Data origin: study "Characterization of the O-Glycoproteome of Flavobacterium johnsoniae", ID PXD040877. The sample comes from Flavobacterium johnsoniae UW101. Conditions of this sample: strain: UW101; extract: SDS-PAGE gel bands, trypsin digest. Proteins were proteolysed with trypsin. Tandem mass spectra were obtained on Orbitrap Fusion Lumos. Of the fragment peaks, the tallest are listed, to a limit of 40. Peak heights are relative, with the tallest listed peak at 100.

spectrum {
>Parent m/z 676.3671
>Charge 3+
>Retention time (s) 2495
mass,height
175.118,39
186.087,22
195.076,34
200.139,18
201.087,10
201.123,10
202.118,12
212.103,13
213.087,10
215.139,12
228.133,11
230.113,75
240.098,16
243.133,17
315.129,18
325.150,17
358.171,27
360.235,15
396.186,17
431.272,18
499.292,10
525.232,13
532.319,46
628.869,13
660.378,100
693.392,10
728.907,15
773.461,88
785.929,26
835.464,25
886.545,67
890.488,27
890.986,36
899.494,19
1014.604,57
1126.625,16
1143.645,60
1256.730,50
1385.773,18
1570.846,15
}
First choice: TQQVNAELEQLIQTAGKR - very high, 99%
PTMs: none
Molecular formula: C85H147N27O30
Error: -0.6 ppm
Explained intensity: 90%
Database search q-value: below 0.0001
Neutral mass: 2026.079 Da
What each peak is: y1 at 175.118, int NA at 186.087, int QV-CO at 200.139, int AE at 201.087, a2 at 202.118, b2-H2O at 212.103, b2-NH3 at 213.087, int EL-CO at 215.139, int QV at 228.133, b2 at 230.113, int EL at 243.133, int NAE at 315.129, b3 at 358.171, y3 at 360.235, y4 at 431.272, y9-NH3++ at 499.292, y5 at 532.319, y11++ at 628.869, y6 at 660.378, y12++ at 693.392, y13++ at 728.907, y7 at 773.461, y14++ at 785.929, y15++ at 835.464, y8 at 886.545, y16-H2O++ at 890.488, y16-NH3++ at 890.986, y16++ at 899.494, y9 at 1014.604, y10-NH3 at 1126.625, y10 at 1143.645, y11 at 1256.730, y12 at 1385.773, y14 at 1570.846